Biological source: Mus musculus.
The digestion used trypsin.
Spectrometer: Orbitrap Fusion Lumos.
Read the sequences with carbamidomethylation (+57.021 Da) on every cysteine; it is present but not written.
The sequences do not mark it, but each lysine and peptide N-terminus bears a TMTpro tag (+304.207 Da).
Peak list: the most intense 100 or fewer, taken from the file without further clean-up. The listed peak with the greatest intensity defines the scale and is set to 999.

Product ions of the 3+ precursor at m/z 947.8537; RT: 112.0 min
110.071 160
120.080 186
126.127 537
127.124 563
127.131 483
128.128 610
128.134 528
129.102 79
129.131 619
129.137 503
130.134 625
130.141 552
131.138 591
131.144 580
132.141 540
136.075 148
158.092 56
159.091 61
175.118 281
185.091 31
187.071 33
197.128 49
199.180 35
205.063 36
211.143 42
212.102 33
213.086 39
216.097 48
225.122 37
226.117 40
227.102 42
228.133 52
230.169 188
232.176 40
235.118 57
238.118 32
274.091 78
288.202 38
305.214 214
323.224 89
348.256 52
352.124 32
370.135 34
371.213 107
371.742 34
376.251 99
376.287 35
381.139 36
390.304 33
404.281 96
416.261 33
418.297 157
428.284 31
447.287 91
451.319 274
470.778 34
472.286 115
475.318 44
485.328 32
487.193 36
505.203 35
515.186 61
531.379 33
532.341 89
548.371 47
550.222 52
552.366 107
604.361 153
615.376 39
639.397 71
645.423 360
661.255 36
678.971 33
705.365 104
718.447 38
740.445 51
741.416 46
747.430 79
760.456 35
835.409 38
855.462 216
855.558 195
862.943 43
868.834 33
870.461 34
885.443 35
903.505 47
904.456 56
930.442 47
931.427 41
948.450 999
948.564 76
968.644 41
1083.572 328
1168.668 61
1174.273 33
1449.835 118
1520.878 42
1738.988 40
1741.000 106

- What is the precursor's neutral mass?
  Using (m/z − 1.00728) × 3, the mass is 2840.539 Da.

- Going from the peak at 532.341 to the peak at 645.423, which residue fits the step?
  A difference of 113.082 is observed; it matches leucine or isoleucine (L/I), residue mass 113.084.

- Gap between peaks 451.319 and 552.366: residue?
  For a gap of 101.047, the match is threonine (T), with residue mass 101.048.

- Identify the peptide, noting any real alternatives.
  VAGLPLISSTYGM(+15.99)VSAAYTSTK [very high, 99%]

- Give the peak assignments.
  126.127 [reporter], 127.124 [reporter], 127.131 [reporter], 128.128 [reporter], 128.134 [reporter], 129.131 [reporter], 129.137 [reporter], 130.134 [reporter], 130.141 [reporter], 131.138 [reporter], 131.144 [reporter], 132.141 [reporter], 136.075 [immonium Y], 305.214 [whole tag], 376.287 [a(1)], 404.281 [b(1)], 451.319 [y(1)], 475.318 [b(2)], 532.341 [b(3)], 552.366 [y(2)], 639.397 [y(3)], 645.423 [b(4)], 740.445 [y(4)], 855.558 [b(6)], 903.505 [y(5)], 968.644 [b(7)]